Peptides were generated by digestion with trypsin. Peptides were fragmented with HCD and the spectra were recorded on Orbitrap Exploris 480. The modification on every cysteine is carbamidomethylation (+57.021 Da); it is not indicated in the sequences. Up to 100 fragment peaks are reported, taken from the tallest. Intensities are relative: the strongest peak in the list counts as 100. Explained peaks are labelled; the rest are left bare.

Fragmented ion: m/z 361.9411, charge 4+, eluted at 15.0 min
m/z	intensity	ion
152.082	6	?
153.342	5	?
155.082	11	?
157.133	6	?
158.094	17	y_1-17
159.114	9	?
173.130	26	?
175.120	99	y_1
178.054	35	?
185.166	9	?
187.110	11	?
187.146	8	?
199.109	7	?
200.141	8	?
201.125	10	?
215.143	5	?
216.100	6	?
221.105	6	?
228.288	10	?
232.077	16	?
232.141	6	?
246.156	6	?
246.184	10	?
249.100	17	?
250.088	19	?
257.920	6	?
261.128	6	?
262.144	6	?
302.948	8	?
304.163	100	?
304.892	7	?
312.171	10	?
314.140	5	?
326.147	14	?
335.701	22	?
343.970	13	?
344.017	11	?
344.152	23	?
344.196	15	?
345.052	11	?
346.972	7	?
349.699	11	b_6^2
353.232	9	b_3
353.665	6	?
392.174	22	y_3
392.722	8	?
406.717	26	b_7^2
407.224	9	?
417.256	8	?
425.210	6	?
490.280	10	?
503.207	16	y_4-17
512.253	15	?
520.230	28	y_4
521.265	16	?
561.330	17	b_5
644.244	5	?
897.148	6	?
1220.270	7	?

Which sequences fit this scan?
1) RPVHAHNIQGCR, 0.99

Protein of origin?
UBR-type domain-containing protein (A0A8R2M1Z7), residues 1845 to 1856 (other genes whose proteins hold it: 4).